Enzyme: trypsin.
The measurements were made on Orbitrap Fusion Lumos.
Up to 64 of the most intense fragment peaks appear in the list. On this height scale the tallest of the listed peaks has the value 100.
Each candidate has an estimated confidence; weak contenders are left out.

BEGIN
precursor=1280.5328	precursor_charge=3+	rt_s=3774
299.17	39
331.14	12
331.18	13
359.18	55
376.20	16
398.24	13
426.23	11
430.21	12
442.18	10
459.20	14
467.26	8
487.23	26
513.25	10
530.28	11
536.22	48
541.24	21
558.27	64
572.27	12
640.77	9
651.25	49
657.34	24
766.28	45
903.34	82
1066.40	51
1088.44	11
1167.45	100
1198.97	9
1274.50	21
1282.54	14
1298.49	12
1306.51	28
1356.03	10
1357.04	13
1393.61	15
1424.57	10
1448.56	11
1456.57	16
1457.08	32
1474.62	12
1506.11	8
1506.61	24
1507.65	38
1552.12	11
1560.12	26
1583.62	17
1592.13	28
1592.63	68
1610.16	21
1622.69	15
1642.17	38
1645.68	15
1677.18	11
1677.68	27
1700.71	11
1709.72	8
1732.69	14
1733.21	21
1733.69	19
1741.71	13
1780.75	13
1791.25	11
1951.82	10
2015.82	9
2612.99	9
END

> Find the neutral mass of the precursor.
3838.577 Da; that is (m/z − 1.00728) times 3.

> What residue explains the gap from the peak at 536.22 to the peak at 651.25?
A gap of 115.03 fits aspartate (D), residue mass 115.03.

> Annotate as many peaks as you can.
y4	536.22
y5 +D	651.25
y6 +D	766.28
y7 +H	903.34
y8 +Y	1066.40
y9 +T	1167.45
y10²⁺ +I	640.77
y11 +I	1393.61
y12 +N	1507.65
y13 +D	1622.69
y15 +GT	1780.75
y22²⁺	1306.51
y23²⁺ +V	1356.03
y25²⁺ +SN	1456.57
y26²⁺ +V	1506.11
y28²⁺ +GD	1592.13
y30²⁺ +AV	1677.18
b3 +C[Carbamidomethyl]VV	359.18
b4 +Q	487.23
b5 +A	558.27
b6 +V	657.34
b31²⁺	1732.69
y22-CH4SO²⁺	1274.50
y25-CH4SO²⁺	1424.57
y28-CH4SO²⁺	1560.12
y28-NH3²⁺	1583.62
b5-NH3	541.24
a3	331.18
a5	530.28
internal VQA	299.17
internal VVQA	398.24
y25²⁺+i	1457.08
y26²⁺+i	1506.61
y28²⁺+i	1592.63
y30²⁺+i	1677.68

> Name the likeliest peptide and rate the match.
- C[Carbamidomethyl]VVQAVGDVSNVGC[Carbamidomethyl]GYC[Carbamidomethyl]SM[Oxidation]GTDNIITYHDDC[Carbamidomethyl]NSR (prob. 99%)

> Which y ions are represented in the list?
y4, y5, y6, y7, y8, y9, y10, y11, y12, y13, y15, y22, y23, y25, y26, y28 and y30.

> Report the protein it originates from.
Galactose/N-acetyl-D-galactosamine lectin heavy subunit 1 (hgl1, P32022), residues 702 to 735; the same sequence is also encoded elsewhere (other genes: 1).

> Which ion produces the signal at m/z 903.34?
The peak at m/z 903.34 is assigned to y7, which represents the last 7 residues (HDDCNSR), charge 1+.